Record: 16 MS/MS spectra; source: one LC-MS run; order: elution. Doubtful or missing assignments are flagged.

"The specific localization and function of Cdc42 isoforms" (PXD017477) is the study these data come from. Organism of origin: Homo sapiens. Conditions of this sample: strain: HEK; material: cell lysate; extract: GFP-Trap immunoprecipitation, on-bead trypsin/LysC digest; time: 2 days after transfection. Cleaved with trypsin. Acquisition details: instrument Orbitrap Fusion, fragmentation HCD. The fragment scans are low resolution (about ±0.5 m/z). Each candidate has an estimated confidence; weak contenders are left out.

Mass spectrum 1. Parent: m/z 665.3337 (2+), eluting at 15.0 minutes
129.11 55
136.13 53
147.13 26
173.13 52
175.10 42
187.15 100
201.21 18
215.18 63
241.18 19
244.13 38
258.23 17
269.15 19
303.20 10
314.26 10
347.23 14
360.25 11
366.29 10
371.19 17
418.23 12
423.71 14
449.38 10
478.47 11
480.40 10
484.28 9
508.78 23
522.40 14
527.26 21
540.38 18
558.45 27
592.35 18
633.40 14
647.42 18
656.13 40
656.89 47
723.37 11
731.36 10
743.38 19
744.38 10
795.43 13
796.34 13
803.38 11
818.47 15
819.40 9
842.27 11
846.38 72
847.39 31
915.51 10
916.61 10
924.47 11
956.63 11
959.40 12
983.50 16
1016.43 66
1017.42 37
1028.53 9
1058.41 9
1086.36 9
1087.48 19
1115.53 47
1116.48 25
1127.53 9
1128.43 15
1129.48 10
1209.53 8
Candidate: TLVGICSEHQSR
Assignment confidence: 0.90
What each peak is:
175.10: y1
187.15: a2
215.18: b2
244.13: y2-H2O
314.26: b3
371.19: b4
423.71: y7 2+
480.40: y8 2+
484.28: b5
508.78: y9 2+
527.26: y4
558.45: y10 2+
656.13: precursor-H2O 2+
743.38: y6
744.38: y6 isotope
803.38: b8
846.38: y7
847.39: y7 isotope
959.40: y8
1016.43: y9
1017.42: y9 isotope
1115.53: y10
1116.48: y10 isotope
1127.53: a11

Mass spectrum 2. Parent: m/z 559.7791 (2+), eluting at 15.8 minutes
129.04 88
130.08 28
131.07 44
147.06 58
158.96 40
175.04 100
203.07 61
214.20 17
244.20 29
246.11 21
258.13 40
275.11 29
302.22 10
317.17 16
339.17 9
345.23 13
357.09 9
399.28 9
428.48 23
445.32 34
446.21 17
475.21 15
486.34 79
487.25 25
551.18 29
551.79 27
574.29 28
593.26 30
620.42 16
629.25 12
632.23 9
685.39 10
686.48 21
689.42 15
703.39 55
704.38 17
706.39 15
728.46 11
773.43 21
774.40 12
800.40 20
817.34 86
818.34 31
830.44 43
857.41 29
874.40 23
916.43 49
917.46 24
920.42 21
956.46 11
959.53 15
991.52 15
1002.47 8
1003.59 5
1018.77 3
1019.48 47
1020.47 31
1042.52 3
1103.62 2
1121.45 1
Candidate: VCVNEEGIQK
Assignment confidence: 0.90
What each peak is:
129.04: y1-H2O
147.06: y1
175.04: a2
203.07: b2
258.13: y2-NH3
275.11: y2
302.22: b3
399.28: b4-NH3
445.32: y4
574.29: y5
703.39: y6
704.38: y6 isotope
800.40: y7-NH3
817.34: y7
818.34: y7 isotope
916.43: y8
917.46: y8 isotope
1002.47: y9-NH3
1003.59: y9-NH3 isotope
1019.48: y9
1020.47: y9 isotope

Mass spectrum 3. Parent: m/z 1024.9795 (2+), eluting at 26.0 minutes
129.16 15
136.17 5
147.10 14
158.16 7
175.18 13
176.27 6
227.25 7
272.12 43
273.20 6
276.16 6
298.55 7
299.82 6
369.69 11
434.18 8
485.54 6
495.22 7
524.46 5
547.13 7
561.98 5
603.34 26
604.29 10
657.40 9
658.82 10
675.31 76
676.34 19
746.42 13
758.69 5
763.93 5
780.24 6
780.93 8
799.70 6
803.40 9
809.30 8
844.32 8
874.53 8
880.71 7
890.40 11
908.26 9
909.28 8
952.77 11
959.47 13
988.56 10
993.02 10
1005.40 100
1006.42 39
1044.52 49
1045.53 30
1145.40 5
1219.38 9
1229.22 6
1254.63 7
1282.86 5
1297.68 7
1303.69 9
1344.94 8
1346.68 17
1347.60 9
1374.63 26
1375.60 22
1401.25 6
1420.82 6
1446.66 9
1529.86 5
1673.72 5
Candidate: RIAFDAESDPSNAPGSGTEK
Assignment confidence: 0.99
What each peak is:
129.16: a1
147.10: y1
276.16: y2
434.18: y4
603.34: b5
604.29: b5 isotope
657.40: b6-NH3 or y7-H2O
675.31: y7
676.34: y7 isotope
746.42: y8
803.40: b7
890.40: b8
988.56: b9-NH3
1005.40: b9
1006.42: b9 isotope
1044.52: y11
1045.53: y11 isotope
1303.69: b12
1346.68: a13
1374.63: b13
1375.60: y14
1446.66: y15

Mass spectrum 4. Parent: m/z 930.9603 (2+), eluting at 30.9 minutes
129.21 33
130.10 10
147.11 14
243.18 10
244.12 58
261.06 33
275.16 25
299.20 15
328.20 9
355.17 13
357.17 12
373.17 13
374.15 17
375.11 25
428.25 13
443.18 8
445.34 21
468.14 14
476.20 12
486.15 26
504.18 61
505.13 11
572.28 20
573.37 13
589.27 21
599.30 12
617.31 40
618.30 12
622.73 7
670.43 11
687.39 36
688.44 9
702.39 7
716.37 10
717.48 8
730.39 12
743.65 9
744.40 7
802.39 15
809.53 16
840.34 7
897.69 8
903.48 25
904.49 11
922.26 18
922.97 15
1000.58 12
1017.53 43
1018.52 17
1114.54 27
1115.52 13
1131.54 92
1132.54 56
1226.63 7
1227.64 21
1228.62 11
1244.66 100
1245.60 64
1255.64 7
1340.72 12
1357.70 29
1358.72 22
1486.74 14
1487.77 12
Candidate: EELQREGDCLDAKINK
Assignment confidence: 0.90
What each peak is:
129.21: y1-H2O
147.11: y1
243.18: y2-H2O
244.12: y2-NH3
261.06: y2
357.17: y3-NH3
374.15: y3
670.43: y6-H2O
922.26: precursor-H2O 2+

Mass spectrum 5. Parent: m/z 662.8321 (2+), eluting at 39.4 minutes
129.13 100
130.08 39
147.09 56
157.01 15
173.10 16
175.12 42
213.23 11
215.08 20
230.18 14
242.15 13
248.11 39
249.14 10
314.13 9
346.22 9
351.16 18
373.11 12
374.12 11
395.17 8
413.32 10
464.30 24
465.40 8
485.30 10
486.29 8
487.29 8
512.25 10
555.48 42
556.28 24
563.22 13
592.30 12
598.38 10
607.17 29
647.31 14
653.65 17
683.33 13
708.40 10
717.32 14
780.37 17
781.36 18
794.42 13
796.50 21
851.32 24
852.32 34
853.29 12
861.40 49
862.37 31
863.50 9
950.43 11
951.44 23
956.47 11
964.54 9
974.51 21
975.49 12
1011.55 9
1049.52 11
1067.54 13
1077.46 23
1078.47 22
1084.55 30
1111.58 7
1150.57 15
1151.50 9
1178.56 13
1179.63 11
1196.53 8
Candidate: VDVFREDLCTK
Assignment confidence: 0.90
What each peak is:
129.13: y1-H2O
147.09: y1
215.08: b2
230.18: y2-H2O
248.11: y2
314.13: b3
351.16: y3
464.30: y4
465.40: y4 isotope
708.40: y6
861.40: b7
862.37: b7 isotope
956.47: b8-H2O
974.51: b8
975.49: b8 isotope
1011.55: y8
1049.52: a9
1077.46: b9
1150.57: a10
1178.56: b10
1179.63: b10 isotope

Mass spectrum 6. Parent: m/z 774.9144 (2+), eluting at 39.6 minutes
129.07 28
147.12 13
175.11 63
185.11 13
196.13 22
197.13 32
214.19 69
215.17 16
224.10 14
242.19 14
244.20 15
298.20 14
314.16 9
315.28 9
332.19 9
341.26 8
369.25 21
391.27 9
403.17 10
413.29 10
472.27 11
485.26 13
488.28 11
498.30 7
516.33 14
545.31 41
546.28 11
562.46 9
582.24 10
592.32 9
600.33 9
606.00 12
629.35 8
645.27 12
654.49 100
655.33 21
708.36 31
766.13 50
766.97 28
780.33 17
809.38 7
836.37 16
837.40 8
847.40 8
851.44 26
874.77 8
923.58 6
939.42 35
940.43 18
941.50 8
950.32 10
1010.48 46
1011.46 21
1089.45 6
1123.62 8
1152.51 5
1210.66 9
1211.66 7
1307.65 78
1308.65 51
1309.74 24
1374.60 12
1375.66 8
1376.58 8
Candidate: QLPSLACKYPVSSR
Assignment confidence: 0.90
What each peak is:
175.11: y1
214.19: a2
224.10: b2-H2O
242.19: b2
244.20: y2-H2O
332.19: y3-NH3
545.31: y5
546.28: y5 isotope
562.46: y10 2+
582.24: a6
592.32: b6-H2O
606.00: y11 2+
654.49: y12 2+
708.36: y6
766.13: precursor-H2O 2+
836.37: y7
837.40: y7 isotope
939.42: y8
940.43: y8 isotope
1010.48: y9
1011.46: y9 isotope
1123.62: y10
1210.66: y11
1211.66: y11 isotope
1307.65: y12
1308.65: y12 isotope
1374.60: b13
1375.66: b13 isotope

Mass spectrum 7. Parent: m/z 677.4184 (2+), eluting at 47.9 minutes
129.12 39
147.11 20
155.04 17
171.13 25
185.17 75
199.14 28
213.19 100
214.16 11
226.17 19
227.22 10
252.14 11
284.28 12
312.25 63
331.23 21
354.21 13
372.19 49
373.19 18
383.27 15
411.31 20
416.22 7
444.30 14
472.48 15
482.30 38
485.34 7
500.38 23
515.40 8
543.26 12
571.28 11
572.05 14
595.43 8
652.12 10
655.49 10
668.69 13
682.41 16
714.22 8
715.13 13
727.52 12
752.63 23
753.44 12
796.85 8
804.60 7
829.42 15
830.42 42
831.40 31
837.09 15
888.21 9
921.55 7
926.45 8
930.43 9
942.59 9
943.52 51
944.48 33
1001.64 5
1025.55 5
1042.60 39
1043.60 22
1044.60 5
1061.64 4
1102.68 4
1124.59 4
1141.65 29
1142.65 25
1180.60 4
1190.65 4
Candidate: LVVVLCNLKPQK
Assignment confidence: 0.90
What each peak is:
129.12: y1-H2O
147.11: y1
185.17: a2
213.19: b2
284.28: a3
312.25: b3
354.21: y3-H2O
372.19: y3
383.27: a4
411.31: b4
416.22: y7 2+
472.48: y8 2+
482.30: y4-H2O
500.38: y4
571.28: y10 2+
595.43: y5-H2O
668.69: precursor-H2O 2+
727.52: y6
830.42: y7
943.52: y8
944.48: y8 isotope
1025.55: y9-NH3
1042.60: y9
1043.60: y9 isotope
1061.64: b10-H2O
1124.59: y10-NH3
1141.65: y10
1142.65: y10 isotope
1190.65: b11-NH3

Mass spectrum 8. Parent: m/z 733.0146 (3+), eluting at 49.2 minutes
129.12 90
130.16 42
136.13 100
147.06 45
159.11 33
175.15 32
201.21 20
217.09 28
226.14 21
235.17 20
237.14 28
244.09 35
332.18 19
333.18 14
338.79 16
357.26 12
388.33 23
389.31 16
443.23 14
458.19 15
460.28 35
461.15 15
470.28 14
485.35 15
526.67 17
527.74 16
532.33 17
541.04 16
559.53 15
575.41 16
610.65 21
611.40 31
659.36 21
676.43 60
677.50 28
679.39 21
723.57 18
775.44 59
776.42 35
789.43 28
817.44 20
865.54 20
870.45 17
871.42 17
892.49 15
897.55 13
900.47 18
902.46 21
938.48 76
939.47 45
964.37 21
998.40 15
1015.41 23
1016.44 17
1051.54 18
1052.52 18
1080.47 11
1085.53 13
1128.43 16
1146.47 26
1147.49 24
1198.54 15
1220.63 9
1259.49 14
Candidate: MDKYNFDTMIYVTDKGQK
Assignment confidence: 0.99
What each peak is:
129.12: y1-H2O
136.13: immonium Y
147.06: y1
332.18: y3
338.79: y6 2+
388.33: y7 2+
443.23: y4-NH3
458.19: b7 2+
460.28: y4
575.41: y5
659.36: y6-NH3
676.43: y6
677.50: y6 isotope
775.44: y7
776.42: y7 isotope
938.48: y8
939.47: y8 isotope
998.40: b8-NH3
1015.41: b8
1016.44: b8 isotope
1051.54: y9
1128.43: b9-H2O
1146.47: b9
1259.49: b10

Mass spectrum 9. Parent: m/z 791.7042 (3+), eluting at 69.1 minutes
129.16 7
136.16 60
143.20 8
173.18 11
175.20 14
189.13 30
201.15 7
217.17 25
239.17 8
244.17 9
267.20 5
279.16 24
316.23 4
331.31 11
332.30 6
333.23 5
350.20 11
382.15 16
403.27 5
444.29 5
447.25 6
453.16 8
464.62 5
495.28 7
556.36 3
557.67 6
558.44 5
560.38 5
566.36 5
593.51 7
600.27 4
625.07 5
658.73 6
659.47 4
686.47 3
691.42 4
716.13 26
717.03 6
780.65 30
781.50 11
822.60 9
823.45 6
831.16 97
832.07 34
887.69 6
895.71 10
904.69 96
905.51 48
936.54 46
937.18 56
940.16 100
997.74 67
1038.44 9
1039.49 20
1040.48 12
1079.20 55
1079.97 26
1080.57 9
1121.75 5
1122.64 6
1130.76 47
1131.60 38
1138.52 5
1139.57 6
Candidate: LCYDAFTENMAGENQLLERR
Assignment confidence: 0.90
What each peak is:
136.16: immonium Y
175.20: y1
189.13: a2
217.17: b2
331.31: y2
495.28: b4
556.36: y4-NH3
566.36: b5
593.51: y10 2+
686.47: y5
716.13: y12 2+
780.65: y13 2+ or b14 2+
831.16: y14 2+
895.71: y15-H2O 2+
904.69: y15 2+
940.16: y16 2+
997.74: y17 2+
1039.49: b9-H2O or y8-H2O
1079.20: y18 2+
1130.76: y19 2+

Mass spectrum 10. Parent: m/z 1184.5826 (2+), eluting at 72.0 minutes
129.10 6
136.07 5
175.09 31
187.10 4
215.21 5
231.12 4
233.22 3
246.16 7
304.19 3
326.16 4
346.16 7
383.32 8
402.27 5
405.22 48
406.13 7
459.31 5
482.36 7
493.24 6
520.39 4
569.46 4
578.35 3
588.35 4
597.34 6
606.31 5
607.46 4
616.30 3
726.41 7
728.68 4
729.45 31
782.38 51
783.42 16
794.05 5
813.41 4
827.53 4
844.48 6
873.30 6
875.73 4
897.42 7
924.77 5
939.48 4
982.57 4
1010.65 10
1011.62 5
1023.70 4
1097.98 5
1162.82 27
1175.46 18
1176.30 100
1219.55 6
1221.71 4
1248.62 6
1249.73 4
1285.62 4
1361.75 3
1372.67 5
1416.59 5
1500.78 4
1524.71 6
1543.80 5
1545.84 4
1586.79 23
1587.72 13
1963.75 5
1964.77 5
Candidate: NMRETLVYLTHLDYVDTER
Assignment confidence: 0.99
What each peak is:
136.07: immonium Y
175.09: y1
246.16: b2
304.19: y2
402.27: b3
405.22: y3
406.13: y3 isotope
520.39: y4
782.38: y6
783.42: y6 isotope
827.53: b7-NH3
844.48: b7
897.42: y7
1010.65: y8
1011.62: y8 isotope
1175.46: precursor-H2O 2+
1221.71: b10
1248.62: y10
1249.73: y10 isotope
1361.75: y11
1524.71: y12
1586.79: b13
1587.72: b13 isotope

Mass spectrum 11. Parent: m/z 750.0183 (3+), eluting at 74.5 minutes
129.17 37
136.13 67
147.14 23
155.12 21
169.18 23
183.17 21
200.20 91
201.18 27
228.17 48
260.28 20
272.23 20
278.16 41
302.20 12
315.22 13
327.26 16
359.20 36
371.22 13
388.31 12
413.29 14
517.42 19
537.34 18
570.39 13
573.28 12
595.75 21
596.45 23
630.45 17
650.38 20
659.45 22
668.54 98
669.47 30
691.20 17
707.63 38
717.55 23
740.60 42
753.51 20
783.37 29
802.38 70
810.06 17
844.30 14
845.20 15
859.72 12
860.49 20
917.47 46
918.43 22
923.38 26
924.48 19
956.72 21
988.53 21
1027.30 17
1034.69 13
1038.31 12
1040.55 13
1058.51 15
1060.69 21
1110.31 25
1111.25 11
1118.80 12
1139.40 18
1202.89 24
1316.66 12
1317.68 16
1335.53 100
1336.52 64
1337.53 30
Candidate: NLMAEALGIPVTDHTYEDCR
Assignment confidence: 0.90
What each peak is:
136.13: immonium Y
200.20: a2
228.17: b2
278.16: y2
359.20: b3
570.39: y9 2+
630.45: b6
659.45: y11-H2O 2+
668.54: y11 2+
753.51: y13 2+
783.37: b8-NH3
810.06: y14 2+
923.38: y7
924.48: y7 isotope
1038.31: y8
1058.51: y19-H2O 2+
1139.40: y9
1335.53: y11
1336.52: y11 isotope

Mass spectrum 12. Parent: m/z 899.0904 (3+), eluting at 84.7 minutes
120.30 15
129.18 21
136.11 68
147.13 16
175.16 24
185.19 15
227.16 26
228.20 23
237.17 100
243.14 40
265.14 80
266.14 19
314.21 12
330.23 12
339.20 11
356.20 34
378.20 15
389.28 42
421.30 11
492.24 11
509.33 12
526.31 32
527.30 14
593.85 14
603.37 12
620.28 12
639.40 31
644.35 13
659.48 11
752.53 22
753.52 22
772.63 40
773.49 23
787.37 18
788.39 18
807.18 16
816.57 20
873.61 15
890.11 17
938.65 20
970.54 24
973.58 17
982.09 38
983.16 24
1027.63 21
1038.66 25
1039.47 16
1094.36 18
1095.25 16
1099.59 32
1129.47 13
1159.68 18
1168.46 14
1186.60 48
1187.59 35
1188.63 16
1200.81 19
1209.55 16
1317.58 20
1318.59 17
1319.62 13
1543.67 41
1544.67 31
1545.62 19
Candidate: TYINQLSMNSPEMSECDILHTLR
Assignment confidence: 0.90
What each peak is:
136.11: immonium Y
175.16: y1
237.17: a2
265.14: b2
378.20: b3
389.28: y3
492.24: b4
509.33: y4-NH3
526.31: y4
527.30: y4 isotope
593.85: y10 2+
603.37: b5-NH3
620.28: b5
639.40: y5
659.48: y11 2+
752.53: y6
772.63: y13 2+
938.65: y16 2+
970.54: y8
982.09: y17 2+
1038.66: y18 2+
1099.59: y9
1159.68: y20 2+
1186.60: y10
1187.59: y10 isotope
1317.58: y11
1318.59: y11 isotope
1543.67: y13
1544.67: y13 isotope

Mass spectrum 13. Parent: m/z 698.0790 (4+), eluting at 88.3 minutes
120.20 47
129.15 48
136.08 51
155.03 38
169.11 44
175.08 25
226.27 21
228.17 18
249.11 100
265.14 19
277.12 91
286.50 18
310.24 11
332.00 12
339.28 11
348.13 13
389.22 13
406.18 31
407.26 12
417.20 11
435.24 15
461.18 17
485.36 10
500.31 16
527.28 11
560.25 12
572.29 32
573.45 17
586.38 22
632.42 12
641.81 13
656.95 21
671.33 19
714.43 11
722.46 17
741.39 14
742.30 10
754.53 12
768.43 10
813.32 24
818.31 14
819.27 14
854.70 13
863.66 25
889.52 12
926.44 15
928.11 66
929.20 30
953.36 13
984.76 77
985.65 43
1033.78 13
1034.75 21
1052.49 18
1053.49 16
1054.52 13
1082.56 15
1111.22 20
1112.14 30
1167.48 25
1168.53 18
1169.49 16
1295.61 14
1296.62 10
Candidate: FEEYGPVIECDIVKDYAFVHMER
Assignment confidence: 0.90
What each peak is:
120.20: immonium F
136.08: immonium Y
175.08: y1
249.11: a2
277.12: b2
406.18: b3
407.26: b3 isotope
417.20: y3-H2O
435.24: y3
572.29: y4
641.81: b11 2+
656.95: y16 3+
671.33: y5
754.53: y12 2+
818.31: y6
863.66: y14 2+
889.52: y7
928.11: y15 2+
984.76: y16 2+
1052.49: y8
1082.56: y18 2+
1111.22: y19 2+
1167.48: y9 or b10
1295.61: y10
1296.62: y10 isotope

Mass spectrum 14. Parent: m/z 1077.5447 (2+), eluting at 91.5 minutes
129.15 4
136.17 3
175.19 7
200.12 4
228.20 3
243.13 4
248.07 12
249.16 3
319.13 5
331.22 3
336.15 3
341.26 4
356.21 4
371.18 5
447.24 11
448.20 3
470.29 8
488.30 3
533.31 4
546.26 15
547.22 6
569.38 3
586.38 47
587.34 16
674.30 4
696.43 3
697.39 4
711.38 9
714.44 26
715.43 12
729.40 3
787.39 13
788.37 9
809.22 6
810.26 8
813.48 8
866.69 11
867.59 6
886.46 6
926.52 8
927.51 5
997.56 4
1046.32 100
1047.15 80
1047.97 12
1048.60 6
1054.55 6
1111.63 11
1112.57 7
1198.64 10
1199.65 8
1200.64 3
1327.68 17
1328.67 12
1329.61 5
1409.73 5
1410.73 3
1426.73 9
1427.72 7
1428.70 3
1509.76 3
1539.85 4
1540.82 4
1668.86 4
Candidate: DSQMALVESLEYVRGEISK
Assignment confidence: 0.60
What each peak is:
129.15: y1-H2O
136.17: immonium Y
175.19: a2
331.22: b3
1409.73: y12
1410.73: y12 isotope

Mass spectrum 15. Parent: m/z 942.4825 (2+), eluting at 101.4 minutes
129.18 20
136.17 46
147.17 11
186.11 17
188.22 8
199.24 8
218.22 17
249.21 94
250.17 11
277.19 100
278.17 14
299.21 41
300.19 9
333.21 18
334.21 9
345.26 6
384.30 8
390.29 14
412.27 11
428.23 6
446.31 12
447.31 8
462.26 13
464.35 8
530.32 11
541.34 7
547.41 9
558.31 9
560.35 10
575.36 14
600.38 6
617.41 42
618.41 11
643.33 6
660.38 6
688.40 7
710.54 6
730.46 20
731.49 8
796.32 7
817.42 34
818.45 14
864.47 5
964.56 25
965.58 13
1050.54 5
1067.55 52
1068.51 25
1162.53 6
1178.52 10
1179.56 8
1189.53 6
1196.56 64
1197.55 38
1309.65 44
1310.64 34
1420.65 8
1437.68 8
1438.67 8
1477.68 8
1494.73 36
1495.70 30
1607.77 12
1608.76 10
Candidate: IYLGQLECFSLGNLDAK
Assignment confidence: 0.90
What each peak is:
129.18: y1-H2O
136.17: immonium Y
147.17: y1
218.22: y2
249.21: a2
277.19: b2
333.21: y3
390.29: b3
428.23: y4-H2O
446.31: y4
447.31: b4
547.41: a5
558.31: b5-NH3
560.35: y5
575.36: b5
600.38: y6-NH3
617.41: y6
618.41: y6 isotope
660.38: a6
688.40: b6
710.54: y13-H2O 2+
730.46: y7
731.49: y7 isotope
817.42: y8 or b7
964.56: y9
965.58: y9 isotope
1067.55: y10
1068.51: y10 isotope
1178.52: y11-H2O
1196.56: y11
1197.55: y11 isotope
1309.65: y12
1310.64: y12 isotope
1420.65: b13-H2O or y13-NH3
1437.68: y13
1477.68: y14-NH3
1494.73: y14
1495.70: y14 isotope
1607.77: y15
1608.76: y15 isotope

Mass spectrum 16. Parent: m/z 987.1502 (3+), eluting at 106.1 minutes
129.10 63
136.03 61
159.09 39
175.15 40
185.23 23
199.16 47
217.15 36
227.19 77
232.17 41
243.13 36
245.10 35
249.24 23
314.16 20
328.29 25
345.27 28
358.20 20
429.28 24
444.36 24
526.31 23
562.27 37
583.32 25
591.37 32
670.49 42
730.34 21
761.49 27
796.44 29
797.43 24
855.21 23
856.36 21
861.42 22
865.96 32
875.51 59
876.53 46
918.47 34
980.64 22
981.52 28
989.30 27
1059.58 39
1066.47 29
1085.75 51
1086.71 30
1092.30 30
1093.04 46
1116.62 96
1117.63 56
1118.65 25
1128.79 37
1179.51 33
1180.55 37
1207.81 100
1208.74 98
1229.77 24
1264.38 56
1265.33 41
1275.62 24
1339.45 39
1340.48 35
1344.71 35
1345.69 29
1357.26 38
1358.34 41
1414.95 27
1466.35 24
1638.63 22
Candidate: NCGSFTREEADEYIDIGALNGIFVLGR
Assignment confidence: 0.90
What each peak is:
136.03: immonium Y
175.15: y1
232.17: y2
345.27: y3
444.36: y4
591.37: y5
670.49: b12 2+
761.49: y7
865.96: b15 2+
875.51: y8
981.52: precursor-H2O 3+
1059.58: y10
1116.62: y11
1117.63: y11 isotope
1128.79: b21 2+
1229.77: y12
1339.45: b12
1340.48: b12 isotope
1344.71: y13
1345.69: y13 isotope